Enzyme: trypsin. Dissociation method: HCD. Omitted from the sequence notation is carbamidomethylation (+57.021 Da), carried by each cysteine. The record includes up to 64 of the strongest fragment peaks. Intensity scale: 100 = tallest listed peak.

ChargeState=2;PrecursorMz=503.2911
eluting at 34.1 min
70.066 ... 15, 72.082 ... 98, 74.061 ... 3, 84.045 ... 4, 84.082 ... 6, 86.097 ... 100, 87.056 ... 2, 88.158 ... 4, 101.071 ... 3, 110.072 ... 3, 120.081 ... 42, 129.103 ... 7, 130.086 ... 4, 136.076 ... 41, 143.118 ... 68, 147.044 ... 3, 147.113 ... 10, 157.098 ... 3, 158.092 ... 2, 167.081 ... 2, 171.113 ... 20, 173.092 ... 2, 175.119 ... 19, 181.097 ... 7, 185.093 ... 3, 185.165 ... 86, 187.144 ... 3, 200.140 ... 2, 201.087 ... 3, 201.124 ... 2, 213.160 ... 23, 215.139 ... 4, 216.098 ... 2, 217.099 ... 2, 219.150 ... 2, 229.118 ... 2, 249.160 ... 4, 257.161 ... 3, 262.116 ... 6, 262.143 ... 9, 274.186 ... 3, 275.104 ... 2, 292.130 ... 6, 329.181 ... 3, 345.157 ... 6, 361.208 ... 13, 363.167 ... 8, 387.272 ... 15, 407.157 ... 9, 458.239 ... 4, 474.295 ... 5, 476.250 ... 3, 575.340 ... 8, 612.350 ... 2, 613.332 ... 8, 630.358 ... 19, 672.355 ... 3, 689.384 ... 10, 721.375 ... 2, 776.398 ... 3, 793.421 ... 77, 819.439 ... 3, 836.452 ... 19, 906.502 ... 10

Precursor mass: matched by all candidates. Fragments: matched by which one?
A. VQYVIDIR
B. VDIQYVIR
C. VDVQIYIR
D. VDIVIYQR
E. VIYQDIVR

Option E.

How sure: confident
Peak assignments: imm L/I at 86.097, imm V at 72.082, a2 at 185.165, y6 at 793.421, imm Y at 136.076, b2 at 213.160, y5 at 630.358, y1 at 175.119, y3 at 387.272, y7 at 906.502, internal-YQD at 407.157, y5-NH3 at 613.332, internal-YQ at 292.130, imm Q-NH3 at 84.045, y2 at 274.186, imm Q at 101.071, y2-NH3 at 257.161, y6-NH3 at 776.398, y1-NH3 at 158.092, internal-DI at 229.118, y5-H2O at 612.350, internal-DI-CO at 201.124